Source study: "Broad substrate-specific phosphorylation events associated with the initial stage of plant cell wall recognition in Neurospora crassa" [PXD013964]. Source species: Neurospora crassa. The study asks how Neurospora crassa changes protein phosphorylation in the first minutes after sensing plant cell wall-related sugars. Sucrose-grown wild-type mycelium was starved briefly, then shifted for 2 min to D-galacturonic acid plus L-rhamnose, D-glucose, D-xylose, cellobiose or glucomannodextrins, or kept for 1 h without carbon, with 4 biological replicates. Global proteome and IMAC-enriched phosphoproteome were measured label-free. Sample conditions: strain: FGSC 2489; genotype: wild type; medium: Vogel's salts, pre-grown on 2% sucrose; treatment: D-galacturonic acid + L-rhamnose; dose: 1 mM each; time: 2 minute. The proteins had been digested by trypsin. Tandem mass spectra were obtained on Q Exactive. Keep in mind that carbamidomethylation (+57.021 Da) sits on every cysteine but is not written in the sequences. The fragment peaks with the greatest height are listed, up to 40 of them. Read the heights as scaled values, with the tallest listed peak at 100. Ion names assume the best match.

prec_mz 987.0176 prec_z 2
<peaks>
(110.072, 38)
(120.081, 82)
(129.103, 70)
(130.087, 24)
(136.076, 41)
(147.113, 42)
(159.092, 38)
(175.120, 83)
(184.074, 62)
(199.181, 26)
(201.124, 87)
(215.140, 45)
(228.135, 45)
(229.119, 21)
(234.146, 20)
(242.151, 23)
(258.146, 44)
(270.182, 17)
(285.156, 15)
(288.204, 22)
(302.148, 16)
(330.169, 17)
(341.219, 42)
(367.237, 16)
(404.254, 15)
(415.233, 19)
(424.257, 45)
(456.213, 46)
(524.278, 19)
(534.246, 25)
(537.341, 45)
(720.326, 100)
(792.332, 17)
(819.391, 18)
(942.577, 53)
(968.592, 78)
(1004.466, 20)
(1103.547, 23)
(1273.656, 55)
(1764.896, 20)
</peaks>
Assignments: y1+ +K at 147.11; y4+ +EEE at 534.25; y5+ +W at 720.33; y6+ +V at 819.39; y8+ +NA at 1004.47; y9+ +V at 1103.55; y11+ +GL at 1273.66; b2+ +DL at 229.12; b3+ +T at 330.17; y1-H2O+ at 129.10; y1-NH3+ at 130.09; y2-H2O+ at 258.15; b5-H2O+ at 456.21; a2+ at 201.12; internal-GLV at 270.18; internal-VNA at 285.16; internal-GLLG at 341.22; immonium W at 159.09
First choice: DLTSGLLGLVNAVWEEEK
Certainty: high, 99%
PTMs: none | Formula: C88H141N21O30 | Precursor error: +2.7 ppm | Bond coverage: 9 of 17 | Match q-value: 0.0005 | Protein match: Nucleosome assembly factor-2 (naf-2, Q1K7A9) | Residues whose order the peaks leave open: D1-L2, S4-L7, G8-L9, N11-A12